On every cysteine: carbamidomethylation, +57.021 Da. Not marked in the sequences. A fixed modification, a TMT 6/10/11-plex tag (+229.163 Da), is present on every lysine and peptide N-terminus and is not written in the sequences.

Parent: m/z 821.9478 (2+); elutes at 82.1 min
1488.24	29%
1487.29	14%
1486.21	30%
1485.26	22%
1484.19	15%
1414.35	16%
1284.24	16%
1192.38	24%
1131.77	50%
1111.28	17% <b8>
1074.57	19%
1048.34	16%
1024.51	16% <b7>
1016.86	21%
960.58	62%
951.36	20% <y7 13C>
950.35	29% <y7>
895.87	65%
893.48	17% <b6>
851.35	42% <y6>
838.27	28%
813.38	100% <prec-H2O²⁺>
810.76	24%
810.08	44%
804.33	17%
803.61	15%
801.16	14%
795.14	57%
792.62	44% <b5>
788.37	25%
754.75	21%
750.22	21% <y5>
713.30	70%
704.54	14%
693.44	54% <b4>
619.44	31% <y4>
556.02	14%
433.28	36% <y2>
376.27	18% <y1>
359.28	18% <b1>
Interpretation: ENGYVTMSVGK
Estimated confidence: 99%
Calculated monoisotopic mass: 1641.8802 Da
Precursor mass error: +0.5 ppm
Cleavages seen: 8 of 10
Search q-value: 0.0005
Measured neutral mass: 1641.881 Da
Order not fixed by the main ion series: N2-Y4

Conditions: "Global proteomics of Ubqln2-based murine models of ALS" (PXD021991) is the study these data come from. Organisms in this study: Homo sapiens and Mus musculus. The study asks how loss or mutation of the proteasome shuttle UBQLN2, linked to familial ALS/FTD, changes the proteome of mouse neural tissue. This dataset is one TMT10-plex of hippocampus from Ubqln2 knockout and wild-type littermate male mice. It was split into 12 high-pH reversed-phase fractions, each analysed by SPS-MS3. Conditions of this sample: material: hippocampus; tmt channels: Ubqln2 knockout and wild type littermates mixed; method: TMT10-plex SPS-MS3, Orbitrap Fusion; fraction: 7. The protein sample was treated with trypsin for digestion. How were the ions fragmented? By CID. The fragment scans are low resolution (about ±0.5 m/z).